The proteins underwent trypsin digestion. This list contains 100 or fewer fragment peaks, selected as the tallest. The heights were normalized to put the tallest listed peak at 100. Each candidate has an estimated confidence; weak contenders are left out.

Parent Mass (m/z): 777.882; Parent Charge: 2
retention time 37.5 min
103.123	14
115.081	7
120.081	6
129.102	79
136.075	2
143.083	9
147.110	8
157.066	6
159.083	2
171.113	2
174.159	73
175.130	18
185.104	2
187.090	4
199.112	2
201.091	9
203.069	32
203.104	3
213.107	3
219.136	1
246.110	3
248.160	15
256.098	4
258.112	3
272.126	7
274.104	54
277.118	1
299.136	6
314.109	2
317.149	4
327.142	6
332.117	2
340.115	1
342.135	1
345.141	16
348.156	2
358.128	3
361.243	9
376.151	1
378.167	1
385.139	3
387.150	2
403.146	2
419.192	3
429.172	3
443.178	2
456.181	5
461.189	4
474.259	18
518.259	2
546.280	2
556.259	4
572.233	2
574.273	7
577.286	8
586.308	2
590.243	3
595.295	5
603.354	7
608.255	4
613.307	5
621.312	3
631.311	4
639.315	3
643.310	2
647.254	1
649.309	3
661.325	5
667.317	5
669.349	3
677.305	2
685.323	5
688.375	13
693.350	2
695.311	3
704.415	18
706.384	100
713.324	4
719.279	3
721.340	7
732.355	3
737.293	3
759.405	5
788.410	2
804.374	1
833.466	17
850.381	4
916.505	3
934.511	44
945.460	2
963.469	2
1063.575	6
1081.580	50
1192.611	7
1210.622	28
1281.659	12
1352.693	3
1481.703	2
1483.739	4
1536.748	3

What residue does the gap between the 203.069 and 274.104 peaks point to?
The peaks are 71.035 apart, matching alanine (A) with residue mass 71.037.

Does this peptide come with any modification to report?
No.

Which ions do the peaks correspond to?
120.081 Imm-F, 129.102 y1-H2O, 147.110 y1, 203.069 b2, 246.110 a3, 248.160 y2, 272.126 int AAE, 274.104 b3, 345.141 b4, 348.156 int AEF, 361.243 y3, 378.167 int EFT, 387.150 int DAAE, 419.192 int AAEF, 461.189 int TETE, 704.415 y6, 833.466 y7, 916.505 y8-H2O, 934.511 y8, 1063.575 y9-H2O, 1081.580 y9, 1192.611 y10-H2O, 1210.622 y10, 1281.659 y11, 1352.693 y12

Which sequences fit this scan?
SDAAEFTETELITK
Probability correct: 0.99

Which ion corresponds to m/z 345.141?
Assignment for m/z 345.141: b4, i.e. the first 4 residues (SDAA), charge 1+.